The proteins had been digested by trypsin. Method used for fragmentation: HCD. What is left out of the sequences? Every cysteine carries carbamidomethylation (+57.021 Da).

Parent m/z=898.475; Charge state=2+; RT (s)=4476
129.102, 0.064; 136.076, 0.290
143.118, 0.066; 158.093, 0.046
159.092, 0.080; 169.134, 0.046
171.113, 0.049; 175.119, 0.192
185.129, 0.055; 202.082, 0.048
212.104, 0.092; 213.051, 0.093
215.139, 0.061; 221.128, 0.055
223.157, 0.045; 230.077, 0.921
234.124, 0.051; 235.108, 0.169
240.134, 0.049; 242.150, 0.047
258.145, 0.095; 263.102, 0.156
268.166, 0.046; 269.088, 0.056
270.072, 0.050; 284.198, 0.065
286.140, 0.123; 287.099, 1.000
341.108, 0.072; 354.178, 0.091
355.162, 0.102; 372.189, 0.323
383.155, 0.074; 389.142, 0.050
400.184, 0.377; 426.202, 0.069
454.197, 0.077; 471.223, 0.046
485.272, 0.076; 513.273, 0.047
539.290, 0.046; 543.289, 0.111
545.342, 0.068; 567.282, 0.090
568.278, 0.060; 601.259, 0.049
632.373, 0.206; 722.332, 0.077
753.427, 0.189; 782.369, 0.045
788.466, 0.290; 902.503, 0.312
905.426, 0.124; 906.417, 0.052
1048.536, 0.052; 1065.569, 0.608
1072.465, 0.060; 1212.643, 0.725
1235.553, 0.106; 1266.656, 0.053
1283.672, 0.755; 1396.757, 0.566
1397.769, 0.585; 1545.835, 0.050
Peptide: NDGILAFYNGVSASVLR - confident
PTMs: none
Formula: C80H126N22O25
Theoretical neutral mass: 1794.9264 Da
Bonds covered: 11 of 16
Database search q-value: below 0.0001
Observed mass: 1794.935 Da
Order taken from the database: N1-D2, G10-V11, A13-L16
Peak assignments: 287.099 (b3), 230.077 (b2), 1283.672 (y12), 1212.643 (y11), 1065.569 (y10), 1397.769 (y13 13C), 1396.757 (y13), 400.184 (b4), 372.189 (a4), 902.503 (y9), 788.466 (y8), 136.076 (immonium Y), 632.373 (y6), 175.119 (y1), 286.140 (DGI internal), 258.145 (VSA internal), 213.051 (b2-17), 567.282 (b6-17), 485.272 (a5), 383.155 (b4-17), 545.342 (y5), 143.118 (GI-28 internal), 284.198 (GIL internal), 269.088 (b3-18), 185.129 (LA internal), 1266.656 (y12-17), 1048.536 (y10-17), 270.072 (b3-17), 171.113 (GI internal), 240.134 (VSA-18 internal), 202.082 (a2), 513.273 (b5), 158.093 (y1-17)